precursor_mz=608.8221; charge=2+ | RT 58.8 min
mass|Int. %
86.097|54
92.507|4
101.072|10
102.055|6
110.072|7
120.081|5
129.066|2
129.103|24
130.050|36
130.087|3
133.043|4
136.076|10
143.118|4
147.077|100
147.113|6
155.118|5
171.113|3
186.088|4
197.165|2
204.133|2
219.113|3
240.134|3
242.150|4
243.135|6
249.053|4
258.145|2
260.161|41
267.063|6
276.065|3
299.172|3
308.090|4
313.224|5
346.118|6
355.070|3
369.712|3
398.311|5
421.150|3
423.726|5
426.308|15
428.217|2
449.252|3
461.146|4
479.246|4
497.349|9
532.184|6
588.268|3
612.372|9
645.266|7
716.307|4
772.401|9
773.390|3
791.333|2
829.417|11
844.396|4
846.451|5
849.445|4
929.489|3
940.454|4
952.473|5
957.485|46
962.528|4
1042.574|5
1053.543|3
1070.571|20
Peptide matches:
- KLAIADC[Carbamidomethyl]GQLQ	almost certain, 99%
Mods: carbamidomethylation on C7
Calculated monoisotopic mass: 1215.6282 Da
Precursor mass error: +1.2 ppm
Intensity explained: 70%
Bond coverage: 7 of 10
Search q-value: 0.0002
What each peak is: 147.077 y1, 260.161 y2, 791.333 y7, 313.224 b3, 426.308 b4, 497.349 b5, 612.372 b6, 772.401 b7, 957.485 b9, 479.246 b9++, 1070.571 b10, 129.066 y1-H2O, 130.050 y1-NH3, 242.150 y2-H2O, 243.135 y2-NH3, 428.217 y4-NH3, 940.454 b9-NH3, 1053.543 b10-NH3, 398.311 a4, 929.489 a9, 1042.574 a10, 186.088 int(GQ), 276.065 int(DC[Carbamidomethyl]), 299.172 int(GQL), 346.118 int(C[Carbamidomethyl]GQ), 461.146 int(DC[Carbamidomethyl]GQ), 86.097 imm. L/I, 101.072 imm. Q, 133.043 imm. C(cam)

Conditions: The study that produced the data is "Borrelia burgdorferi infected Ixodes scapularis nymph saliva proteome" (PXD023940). Recorded for this sample: organism: Ixodes scapularis; material: saliva. Digestion enzyme: trypsin. Instrument used: Q Exactive.